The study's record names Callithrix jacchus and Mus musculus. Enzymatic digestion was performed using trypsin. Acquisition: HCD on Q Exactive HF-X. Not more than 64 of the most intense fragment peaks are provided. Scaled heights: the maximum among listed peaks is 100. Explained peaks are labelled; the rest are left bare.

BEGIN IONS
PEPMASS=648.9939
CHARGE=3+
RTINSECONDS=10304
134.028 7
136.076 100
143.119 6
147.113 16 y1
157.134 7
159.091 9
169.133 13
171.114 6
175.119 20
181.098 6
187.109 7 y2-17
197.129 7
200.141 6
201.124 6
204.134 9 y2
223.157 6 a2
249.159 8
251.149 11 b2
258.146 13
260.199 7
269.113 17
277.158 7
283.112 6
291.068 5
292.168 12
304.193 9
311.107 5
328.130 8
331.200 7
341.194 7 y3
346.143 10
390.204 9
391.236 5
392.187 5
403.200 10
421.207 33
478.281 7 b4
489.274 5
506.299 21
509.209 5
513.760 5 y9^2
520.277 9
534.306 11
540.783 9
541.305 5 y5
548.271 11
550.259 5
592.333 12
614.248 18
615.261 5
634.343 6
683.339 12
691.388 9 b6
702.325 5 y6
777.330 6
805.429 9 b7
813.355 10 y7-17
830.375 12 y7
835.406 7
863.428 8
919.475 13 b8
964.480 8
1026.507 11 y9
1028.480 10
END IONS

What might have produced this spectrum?
HLQVNVNNPVQC[Carboxymethyl]SLHGK - 0.99

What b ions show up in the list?
b2, b4, b6, b7 and b8.

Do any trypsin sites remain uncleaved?
No.